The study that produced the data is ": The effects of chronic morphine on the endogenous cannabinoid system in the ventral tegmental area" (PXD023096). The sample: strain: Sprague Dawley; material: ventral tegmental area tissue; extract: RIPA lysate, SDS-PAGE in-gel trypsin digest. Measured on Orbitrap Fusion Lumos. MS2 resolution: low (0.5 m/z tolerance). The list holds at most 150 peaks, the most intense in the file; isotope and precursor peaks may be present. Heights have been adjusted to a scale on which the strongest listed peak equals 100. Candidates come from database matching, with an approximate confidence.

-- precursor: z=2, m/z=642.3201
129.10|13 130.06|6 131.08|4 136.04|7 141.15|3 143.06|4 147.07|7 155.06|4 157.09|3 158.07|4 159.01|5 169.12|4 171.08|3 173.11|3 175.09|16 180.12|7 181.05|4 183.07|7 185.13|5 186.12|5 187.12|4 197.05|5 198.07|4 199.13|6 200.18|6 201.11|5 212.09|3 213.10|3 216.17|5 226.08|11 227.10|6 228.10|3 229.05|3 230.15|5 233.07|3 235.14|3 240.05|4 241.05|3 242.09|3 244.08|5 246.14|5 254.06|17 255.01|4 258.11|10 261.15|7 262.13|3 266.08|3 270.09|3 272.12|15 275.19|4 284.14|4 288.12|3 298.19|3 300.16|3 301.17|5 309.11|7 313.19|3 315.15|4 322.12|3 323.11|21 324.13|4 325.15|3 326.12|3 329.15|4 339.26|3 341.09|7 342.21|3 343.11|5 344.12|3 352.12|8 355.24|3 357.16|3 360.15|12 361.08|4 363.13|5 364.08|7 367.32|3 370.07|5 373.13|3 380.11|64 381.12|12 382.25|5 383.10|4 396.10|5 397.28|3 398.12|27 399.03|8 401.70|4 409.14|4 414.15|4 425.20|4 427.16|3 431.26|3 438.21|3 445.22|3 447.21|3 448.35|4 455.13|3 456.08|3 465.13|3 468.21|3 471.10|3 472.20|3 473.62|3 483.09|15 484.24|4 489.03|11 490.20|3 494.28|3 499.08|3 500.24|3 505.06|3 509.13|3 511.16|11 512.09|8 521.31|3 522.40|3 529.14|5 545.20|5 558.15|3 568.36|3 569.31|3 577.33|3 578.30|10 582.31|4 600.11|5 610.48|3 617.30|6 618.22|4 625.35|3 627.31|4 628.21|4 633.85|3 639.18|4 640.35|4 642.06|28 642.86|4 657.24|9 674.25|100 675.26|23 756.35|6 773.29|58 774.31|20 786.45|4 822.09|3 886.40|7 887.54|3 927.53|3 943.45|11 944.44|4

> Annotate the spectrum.
155.06 a2, 175.09 y1, 183.07 b2, 226.08 a3, 246.14 y2, 254.06 b3, 323.11 b4-H2O, 341.09 b4, 360.15 y3, 361.08 y3 M+1, 380.11 b5-H2O, 398.12 b5, 399.03 b5 M+1, 511.16 b6, 617.30 y5, 657.24 y6-NH3, 674.25 y6, 675.26 y6 M+1, 773.29 y7, 774.31 y7 M+1, 886.40 y8, 887.54 y8 M+1, 943.45 y9, 944.44 y9 M+1

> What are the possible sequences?
[-17.0265]-QAASGLVGQENAR (99%)